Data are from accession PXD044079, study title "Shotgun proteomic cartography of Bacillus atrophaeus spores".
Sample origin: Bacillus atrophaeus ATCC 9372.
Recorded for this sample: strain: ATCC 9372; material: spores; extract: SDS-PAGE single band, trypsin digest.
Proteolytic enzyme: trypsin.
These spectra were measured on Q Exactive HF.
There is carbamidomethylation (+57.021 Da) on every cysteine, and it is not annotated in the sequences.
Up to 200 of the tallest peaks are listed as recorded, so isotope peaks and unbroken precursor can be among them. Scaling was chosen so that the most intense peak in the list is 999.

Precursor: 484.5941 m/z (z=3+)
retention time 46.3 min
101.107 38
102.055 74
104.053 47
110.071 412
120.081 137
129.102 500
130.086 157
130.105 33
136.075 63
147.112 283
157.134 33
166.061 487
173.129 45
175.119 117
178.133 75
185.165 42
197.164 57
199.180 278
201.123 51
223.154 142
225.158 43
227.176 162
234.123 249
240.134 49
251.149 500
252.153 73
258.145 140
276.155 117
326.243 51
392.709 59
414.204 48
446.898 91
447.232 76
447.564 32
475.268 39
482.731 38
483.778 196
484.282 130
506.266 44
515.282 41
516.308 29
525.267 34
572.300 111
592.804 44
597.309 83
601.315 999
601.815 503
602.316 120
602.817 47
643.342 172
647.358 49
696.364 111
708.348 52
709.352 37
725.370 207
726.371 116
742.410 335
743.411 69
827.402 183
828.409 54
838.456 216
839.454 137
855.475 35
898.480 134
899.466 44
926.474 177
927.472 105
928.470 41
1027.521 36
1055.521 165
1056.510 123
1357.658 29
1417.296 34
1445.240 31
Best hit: IHPARIEEMVEK (prob. 90%)
Mods: none
Formula: C63H106N18O19S
Monoisotopic mass: 1450.7602 Da
Intensity explained: 46%
Cleavages seen: 5 of 11
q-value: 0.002
Stretches of unproven order: P3-E8, M9-V10
Matched peaks:
101.107 immonium K
102.055 immonium E
104.053 immonium M
110.071 immonium H
129.102 y1-H2O
130.086 y1-NH3
130.105 y1-H2O M+1
147.112 y1
223.154 a2
251.149 b2
252.153 b2 M+1
258.145 y2-H2O
276.155 y2
446.898 y11+++
447.232 y11+++ M+1
447.564 y11+++ M+2
506.266 y4
592.804 y10-NH3++
601.315 y10++
601.815 y10++ M+1
602.316 y10++ M+2
602.817 y10++ M+3
696.364 internal PARIEE
Another precursor seems to contribute: IIVAGPAEAK [z=2] - b2 227.176, b3 326.243, y5 515.282, y6 572.300, y7 643.342, y8 742.410